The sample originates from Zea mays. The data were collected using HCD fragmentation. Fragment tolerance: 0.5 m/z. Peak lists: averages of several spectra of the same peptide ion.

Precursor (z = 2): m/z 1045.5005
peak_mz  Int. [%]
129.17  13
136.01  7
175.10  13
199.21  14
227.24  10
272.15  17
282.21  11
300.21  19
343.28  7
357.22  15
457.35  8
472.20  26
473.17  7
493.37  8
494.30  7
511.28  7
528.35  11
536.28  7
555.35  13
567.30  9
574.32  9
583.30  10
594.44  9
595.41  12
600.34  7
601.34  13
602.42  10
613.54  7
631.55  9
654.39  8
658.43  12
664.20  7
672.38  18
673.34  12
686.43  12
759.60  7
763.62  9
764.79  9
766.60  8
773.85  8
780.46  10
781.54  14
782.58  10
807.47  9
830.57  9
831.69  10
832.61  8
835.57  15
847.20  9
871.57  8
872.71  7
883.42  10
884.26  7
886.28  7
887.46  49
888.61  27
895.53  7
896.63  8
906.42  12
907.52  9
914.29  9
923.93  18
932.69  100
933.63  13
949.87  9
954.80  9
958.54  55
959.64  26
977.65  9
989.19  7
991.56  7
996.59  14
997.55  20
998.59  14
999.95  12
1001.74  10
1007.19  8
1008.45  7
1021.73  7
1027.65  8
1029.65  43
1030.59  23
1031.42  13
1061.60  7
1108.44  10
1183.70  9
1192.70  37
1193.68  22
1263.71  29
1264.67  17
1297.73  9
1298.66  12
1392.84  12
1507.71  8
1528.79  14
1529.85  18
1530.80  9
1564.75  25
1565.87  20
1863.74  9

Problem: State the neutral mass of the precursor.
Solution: That works out to 2088.986 Da: (m/z − 1.00728) × 2.

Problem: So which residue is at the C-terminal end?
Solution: Arginine, R.

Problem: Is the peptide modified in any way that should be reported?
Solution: Yes, this peptide carries oxidation on W4.

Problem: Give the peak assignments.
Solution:
932.69 y19++
958.54 y11+
887.46 y10+
1029.65 y12+
1192.70 y13+
1263.71 y14+
888.61 y10+ M+1
959.64 y11+ M+1
1564.75 y17+
1030.59 y12+ M+1
1193.68 y13+ M+1
1565.87 y17+ M+1
272.15 y2+
1264.67 y14+ M+1
199.21 a2+
555.35 a5+
175.10 y1+
686.43 y7+
1392.84 y15+
528.35 y5+
227.24 b2+
583.30 b5+
830.57 y9+
1863.74 y19+
457.35 y4+
1507.71 y16+
773.85 y17-H2O++
136.01 immonium Y
1061.60 b9+
989.19 y20++
511.28 y5-NH3+
343.28 y3+

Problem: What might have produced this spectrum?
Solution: ILPW(+15.99)GDEAYAAGGSSAANAPR (high)

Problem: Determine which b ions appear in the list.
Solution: b2, b5 and b9.

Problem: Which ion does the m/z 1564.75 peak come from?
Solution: Assignment for m/z 1564.75: y17+, i.e. the last 17 residues (GDEAYAAGGSSAANAPR), charge 1+.